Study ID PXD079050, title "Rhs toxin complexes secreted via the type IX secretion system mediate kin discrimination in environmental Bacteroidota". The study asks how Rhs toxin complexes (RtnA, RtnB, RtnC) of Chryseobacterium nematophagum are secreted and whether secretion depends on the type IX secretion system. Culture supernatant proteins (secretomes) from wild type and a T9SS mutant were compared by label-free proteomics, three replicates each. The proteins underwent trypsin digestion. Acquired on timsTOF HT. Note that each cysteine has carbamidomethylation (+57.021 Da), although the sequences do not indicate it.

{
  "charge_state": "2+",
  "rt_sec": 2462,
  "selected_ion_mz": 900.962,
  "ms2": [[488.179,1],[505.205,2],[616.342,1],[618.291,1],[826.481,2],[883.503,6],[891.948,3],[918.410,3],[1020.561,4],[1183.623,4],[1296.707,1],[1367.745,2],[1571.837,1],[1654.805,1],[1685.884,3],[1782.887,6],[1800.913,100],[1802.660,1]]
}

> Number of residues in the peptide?
16 residues in total.

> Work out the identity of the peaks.
616.34 is y5, 826.48 is y7 +PI, 883.50 is y8 +G, 1020.56 is y9 +H, 1183.62 is y10 +Y, 1296.71 is y11 +I, 1367.75 is y12 +A, 1571.84 is y14 +GF, 1685.88 is y15 +N, 505.21 is b5, 618.29 is b6 +I, 918.41 is b8 +YH, 1654.81 is b15, 488.18 is b5-NH3, 891.95 is parent-H2O^2+, 1800.91 is parent

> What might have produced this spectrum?
DNGFAIYHGPINQNLK
Probability correct: 0.99
Alternatives: none

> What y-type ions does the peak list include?
y5, y7, y8, y9, y10, y11, y12, y14 and y15.

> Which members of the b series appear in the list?
b5, b6, b8 and b15.

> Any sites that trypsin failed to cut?
None.